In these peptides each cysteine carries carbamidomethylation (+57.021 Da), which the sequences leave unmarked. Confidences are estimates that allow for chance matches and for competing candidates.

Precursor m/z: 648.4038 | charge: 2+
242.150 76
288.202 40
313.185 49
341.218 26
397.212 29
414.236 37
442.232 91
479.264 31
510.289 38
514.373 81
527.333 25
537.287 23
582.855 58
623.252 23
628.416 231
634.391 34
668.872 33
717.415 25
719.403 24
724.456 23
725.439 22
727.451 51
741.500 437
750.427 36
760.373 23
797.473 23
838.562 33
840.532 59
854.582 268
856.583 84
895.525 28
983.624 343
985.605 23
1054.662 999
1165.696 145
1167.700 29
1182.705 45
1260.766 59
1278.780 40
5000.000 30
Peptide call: LQAEILNLILR (99%)
Mass error: -3.3 ppm; Share of listed intensity explained: 78%; Backbone bonds with an ion: 9 of 10; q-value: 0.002
Matched peaks:
b2: 242.150
y2: 288.202
b3: 313.185
int ILN: 341.218
a4: 414.236
b4: 442.232
y4: 514.373
y10-H2O 2+: 582.855
y5: 628.416
y6: 741.500
y7: 854.582
b8: 895.525
y8: 983.624
y9: 1054.662
y10-NH3: 1165.696
y10: 1182.705

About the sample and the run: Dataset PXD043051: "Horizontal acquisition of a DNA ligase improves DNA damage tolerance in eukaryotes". Sample source (organism): Adineta vaga. Experimental condition: material: whole animal soluble protein extract. Enzyme: trypsin. Instrument of acquisition: timsTOF Pro.